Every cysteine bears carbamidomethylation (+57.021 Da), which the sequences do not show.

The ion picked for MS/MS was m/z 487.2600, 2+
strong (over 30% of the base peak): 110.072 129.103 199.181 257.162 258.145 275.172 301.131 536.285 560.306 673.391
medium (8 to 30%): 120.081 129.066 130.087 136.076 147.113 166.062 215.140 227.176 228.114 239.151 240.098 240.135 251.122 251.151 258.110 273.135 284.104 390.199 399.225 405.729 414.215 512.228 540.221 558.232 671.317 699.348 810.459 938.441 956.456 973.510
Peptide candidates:
* YHLGLDQK 0.99
Modified residues: none
Calculated mass: 972.5029 Da
Precursor error: +2.6 ppm
Matched intensity: 64%
Measured neutral mass: 972.505 Da
Peak assignments:
147.113: y1
275.172: y2
390.199: y3
560.306: y5
673.391: y6
405.729: y7^2
301.131: b2
414.215: b3
699.348: b6
129.103: y1-18
130.087: y1-17
257.162: y2-18
258.145: y2-17
273.135: a2
973.510: precursor
251.151: internal HL
399.225: internal LGLD
110.072: imm(H)
136.076: imm(Y)

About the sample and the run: Sample: Homo sapiens. Spectra were acquired by HCD fragmentation.